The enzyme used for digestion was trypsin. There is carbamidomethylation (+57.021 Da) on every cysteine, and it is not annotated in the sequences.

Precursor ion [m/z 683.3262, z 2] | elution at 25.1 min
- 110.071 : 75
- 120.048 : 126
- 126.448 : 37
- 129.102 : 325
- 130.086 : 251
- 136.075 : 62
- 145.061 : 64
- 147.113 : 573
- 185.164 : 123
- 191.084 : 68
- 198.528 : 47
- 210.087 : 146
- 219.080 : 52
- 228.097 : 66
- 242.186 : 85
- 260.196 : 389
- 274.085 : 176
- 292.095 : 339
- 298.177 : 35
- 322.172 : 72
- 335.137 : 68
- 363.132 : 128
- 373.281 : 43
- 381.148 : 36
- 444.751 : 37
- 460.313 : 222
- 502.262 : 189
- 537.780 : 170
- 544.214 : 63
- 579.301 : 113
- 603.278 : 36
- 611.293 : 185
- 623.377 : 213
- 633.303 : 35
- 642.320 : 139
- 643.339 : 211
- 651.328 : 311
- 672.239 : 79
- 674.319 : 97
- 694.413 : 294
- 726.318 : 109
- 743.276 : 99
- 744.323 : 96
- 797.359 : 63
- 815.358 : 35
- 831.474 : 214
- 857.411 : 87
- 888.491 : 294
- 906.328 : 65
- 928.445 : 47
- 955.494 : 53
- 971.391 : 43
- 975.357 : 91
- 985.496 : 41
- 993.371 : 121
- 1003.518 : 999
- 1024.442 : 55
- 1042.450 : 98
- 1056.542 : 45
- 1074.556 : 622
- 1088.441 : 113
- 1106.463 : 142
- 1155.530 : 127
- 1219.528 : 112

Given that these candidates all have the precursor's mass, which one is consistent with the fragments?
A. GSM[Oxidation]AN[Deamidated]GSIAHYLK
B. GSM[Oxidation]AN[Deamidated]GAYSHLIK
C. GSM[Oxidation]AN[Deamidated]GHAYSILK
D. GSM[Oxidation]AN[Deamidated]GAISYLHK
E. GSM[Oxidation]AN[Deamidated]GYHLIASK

C, peptide GSM[Oxidation]AN[Deamidated]GHAYSILK.

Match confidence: 0.99
Peaks accounted for:
| m/z | ion |
|---|---|
| 110.07 | Imm-H |
| 129.10 | y1-H2O |
| 130.09 | y1-NH3 |
| 136.08 | Imm-Y |
| 145.06 | b2 |
| 147.11 | y1 |
| 191.08 | internal-M[Oxidation]A-CO |
| 219.08 | internal-M[Oxidation]A |
| 228.10 | b3-CH4SO |
| 242.19 | y2-H2O |
| 260.20 | y2 |
| 274.09 | b3-H2O |
| 292.10 | b3 |
| 335.14 | a4 |
| 363.13 | b4 |
| 373.28 | y3 |
| 381.15 | internal-AN[Deamidated]GH |
| 444.75 | y8++ |
| 460.31 | y4 |
| 502.26 | y9++ |
| 537.78 | y10++ |
| 579.30 | y11-CH4SO++ |
| 611.29 | y11++ |
| 623.38 | y5 |
| 651.33 | p-CH4SO++ |
| 672.24 | b7 |
| 674.32 | p-H2O++ |
| 694.41 | y6 |
| 743.28 | b8 |
| 831.47 | y7 |
| 888.49 | y8 |
| 906.33 | b9 |
| 975.36 | b10-H2O |
| 993.37 | b10 |
| 1003.52 | y9 |
| 1042.45 | b11-CH4SO |
| 1056.54 | y10-H2O |
| 1074.56 | y10 |
| 1088.44 | b11-H2O |
| 1106.46 | b11 |
| 1219.53 | b12 |